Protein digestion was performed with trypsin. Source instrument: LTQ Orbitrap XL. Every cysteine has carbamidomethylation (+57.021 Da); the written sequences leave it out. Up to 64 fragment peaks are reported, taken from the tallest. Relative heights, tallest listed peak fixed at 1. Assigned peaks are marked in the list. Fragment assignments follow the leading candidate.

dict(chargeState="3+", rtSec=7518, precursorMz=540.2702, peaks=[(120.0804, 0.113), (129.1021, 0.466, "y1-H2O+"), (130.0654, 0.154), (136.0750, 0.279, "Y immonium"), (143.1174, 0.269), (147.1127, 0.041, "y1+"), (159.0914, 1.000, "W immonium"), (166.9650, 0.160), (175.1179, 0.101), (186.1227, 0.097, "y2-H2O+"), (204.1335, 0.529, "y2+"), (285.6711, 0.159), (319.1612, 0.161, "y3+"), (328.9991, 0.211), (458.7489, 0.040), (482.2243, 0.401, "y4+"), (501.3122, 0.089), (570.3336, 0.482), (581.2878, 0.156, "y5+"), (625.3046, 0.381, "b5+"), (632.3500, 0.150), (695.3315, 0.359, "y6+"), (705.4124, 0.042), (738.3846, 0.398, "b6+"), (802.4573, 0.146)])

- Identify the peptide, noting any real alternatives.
  NQRPELWNVYN(deam)GK - high, 99%

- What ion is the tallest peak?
  Peak at m/z 159.0914, assigned W immonium: the immonium ion of tryptophan.

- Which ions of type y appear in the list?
  y1, y2, y3, y4, y5 and y6.